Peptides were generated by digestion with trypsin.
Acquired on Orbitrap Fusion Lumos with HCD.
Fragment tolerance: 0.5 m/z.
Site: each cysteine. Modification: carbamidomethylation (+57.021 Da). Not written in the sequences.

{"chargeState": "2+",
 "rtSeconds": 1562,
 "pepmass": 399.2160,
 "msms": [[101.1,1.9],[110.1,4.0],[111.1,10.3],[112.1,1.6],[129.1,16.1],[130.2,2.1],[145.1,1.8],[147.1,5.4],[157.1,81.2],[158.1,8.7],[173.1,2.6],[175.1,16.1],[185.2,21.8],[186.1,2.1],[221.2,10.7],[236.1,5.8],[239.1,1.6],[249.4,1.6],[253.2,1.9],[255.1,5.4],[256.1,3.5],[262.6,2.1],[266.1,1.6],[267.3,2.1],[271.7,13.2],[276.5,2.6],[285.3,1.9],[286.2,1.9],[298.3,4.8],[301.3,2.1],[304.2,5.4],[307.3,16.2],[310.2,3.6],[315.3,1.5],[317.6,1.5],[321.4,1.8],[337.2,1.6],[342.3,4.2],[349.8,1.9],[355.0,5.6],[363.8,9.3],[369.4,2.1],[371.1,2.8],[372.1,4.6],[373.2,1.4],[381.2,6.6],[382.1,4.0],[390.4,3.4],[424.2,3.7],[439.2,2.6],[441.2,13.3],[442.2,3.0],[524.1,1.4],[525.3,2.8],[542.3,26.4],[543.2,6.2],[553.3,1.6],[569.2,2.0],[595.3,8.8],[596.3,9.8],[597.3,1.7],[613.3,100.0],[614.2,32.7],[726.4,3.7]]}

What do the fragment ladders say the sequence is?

Precursor at m/z 399.2160 and 2+, hence neutral mass 796.417 Da.

y ions, from the C-terminus, starting at water plus a proton (19.018):
y1 175.1: +156.1 = R
y2 304.2: +129.1 = E
y3 441.2: +137.0 = H
y4 542.3: +101.1 = T
y5 613.3: +71.0 = A
y6 726.4: +113.1 = L/I
Remaining mass between the last y ion and MH+: 71.0 = A

b-ion series, N-terminus onward, starting at 1.007 (a proton):
b2 185.2: +184.2 = maybe A + L/I, or P + S; order not shown
b3 256.1: +70.9 = A

matched_peptide = AIATHER; calculated_mass = 796.419 Da. Note that the steps do not separate L from I.

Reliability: confident, 99%
Annotation:
mz,ion
110.1,immonium H
157.1,a2
175.1,y1
185.2,b2
256.1,b3
271.7,y4^2+
304.2,y2
307.3,y5^2+
363.8,y6^2+
390.4,p-18^2+
424.2,y3-17
441.2,y3
442.2,y3 iso1
525.3,y4-17
542.3,y4
543.2,y4 iso1
595.3,y5-18
596.3,y5-17
597.3,y5-17 iso1
613.3,y5
614.2,y5 iso1
726.4,y6